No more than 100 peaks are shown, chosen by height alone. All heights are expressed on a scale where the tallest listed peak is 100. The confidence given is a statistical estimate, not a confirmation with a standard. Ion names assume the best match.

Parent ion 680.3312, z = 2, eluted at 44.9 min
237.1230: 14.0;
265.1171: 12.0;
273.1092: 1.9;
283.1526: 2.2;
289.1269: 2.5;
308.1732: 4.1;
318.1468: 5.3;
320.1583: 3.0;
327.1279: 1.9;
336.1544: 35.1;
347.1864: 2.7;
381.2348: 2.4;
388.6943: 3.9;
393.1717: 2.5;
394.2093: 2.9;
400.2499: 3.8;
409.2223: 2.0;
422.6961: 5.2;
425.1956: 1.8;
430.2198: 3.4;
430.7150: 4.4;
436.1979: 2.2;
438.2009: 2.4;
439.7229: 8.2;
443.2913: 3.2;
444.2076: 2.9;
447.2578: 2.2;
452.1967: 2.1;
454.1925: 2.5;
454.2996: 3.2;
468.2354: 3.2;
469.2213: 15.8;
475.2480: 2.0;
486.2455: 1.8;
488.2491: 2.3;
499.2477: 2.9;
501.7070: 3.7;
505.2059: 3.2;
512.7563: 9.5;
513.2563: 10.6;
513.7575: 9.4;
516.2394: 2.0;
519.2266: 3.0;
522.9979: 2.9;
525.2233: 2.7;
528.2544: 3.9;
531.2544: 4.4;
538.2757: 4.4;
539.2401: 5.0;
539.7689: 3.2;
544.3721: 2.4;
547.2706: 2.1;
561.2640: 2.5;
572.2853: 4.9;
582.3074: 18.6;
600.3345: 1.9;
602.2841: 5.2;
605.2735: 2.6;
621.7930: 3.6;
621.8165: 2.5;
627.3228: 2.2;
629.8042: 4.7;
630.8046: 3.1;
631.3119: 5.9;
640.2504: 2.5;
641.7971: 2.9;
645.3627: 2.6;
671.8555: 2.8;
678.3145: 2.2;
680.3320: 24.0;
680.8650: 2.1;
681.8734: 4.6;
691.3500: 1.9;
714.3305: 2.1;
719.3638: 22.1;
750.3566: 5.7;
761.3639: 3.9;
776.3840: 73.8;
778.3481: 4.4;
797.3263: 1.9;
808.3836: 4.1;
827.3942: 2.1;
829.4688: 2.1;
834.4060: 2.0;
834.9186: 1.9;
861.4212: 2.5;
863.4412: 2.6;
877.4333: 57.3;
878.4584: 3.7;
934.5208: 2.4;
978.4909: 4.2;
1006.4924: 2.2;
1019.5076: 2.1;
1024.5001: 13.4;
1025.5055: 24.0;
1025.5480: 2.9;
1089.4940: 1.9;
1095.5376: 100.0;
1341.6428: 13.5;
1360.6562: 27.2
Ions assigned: 469.2213 y3 +YMR, 582.3074 y4 +I, 719.3638 y5 +H, 776.3840 y6 +G, 388.6943 y6++, 877.4333 y7 +T, 1024.5001 y8 +F, 512.7563 y8++, 1095.5376 y9 +A, 629.8042 y10++ +Y, 265.1171 b2 +TY, 336.1544 b3 +A, 778.3481 b7, 452.1967 y3-NH3, 1006.4924 y8-H2O, 318.1468 b3-H2O, 237.1230 a2, 750.3566 a7, 680.3320 prec++, 308.1732 internal GHI, 320.1583 internal AFT, 513.2563 y8++ isotope, 513.7575 y8++ 2nd isotope
Candidate sequences:
#1 TYAFTGHIYMR | 0.99
PTMs: none
Precursor mass error: +2.7 ppm
Intensity explained: 61%
Neutral mass: 1358.648 Da

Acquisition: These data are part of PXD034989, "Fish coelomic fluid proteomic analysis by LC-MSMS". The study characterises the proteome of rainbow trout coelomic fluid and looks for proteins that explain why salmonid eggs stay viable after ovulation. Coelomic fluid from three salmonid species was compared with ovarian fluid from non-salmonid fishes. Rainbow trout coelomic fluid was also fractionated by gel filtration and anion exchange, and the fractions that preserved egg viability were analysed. Proteolysis was carried out with trypsin. Note that the instrument was timsTOF Pro.